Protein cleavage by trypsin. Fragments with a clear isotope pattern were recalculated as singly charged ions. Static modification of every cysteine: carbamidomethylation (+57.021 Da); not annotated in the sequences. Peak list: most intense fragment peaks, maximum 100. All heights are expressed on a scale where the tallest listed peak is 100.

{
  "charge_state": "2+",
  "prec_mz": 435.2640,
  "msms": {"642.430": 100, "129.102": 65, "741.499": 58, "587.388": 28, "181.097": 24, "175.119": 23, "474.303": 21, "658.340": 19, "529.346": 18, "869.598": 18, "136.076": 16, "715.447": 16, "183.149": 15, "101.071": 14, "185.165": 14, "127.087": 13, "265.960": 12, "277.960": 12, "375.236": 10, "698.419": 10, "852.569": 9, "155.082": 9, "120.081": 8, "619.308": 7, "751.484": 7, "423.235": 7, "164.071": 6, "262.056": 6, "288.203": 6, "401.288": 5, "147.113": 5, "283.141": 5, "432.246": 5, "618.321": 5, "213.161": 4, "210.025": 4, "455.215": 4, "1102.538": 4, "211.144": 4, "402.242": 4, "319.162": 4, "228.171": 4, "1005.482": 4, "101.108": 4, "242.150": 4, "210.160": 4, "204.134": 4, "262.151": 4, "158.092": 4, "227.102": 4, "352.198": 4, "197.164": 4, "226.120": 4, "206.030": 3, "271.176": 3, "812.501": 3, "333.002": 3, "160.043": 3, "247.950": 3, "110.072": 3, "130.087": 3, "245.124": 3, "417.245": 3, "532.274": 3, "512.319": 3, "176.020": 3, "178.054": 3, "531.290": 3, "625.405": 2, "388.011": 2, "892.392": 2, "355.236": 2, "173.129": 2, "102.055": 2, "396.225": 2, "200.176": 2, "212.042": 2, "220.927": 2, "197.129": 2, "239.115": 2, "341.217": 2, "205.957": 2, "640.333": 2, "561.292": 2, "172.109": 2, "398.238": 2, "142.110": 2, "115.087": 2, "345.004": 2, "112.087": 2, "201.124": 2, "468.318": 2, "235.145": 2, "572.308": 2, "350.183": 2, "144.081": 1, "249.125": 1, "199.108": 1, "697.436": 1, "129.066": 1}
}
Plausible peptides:
1. GPQLVLSR	secure
Modifications: none
Molecular formula: C38H68N12O11
Explained intensity: 22%
Cleavages seen: 7 of 7
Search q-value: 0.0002
Neutral mass: 868.513 Da
Residues whose order the peaks leave open: none
Marked peaks:
101.071 → Imm-Q
112.087 → Imm-R-NH3
127.087 → a2
155.082 → b2
158.092 → y1-NH3
175.119 → y1
245.124 → y2-NH3
262.151 → y2
283.141 → b3
375.236 → y3
396.225 → b4
398.238 → y7-NH3++
474.303 → y4
587.388 → y5
697.436 → y6-H2O
698.419 → y6-NH3
715.447 → y6
812.501 → y7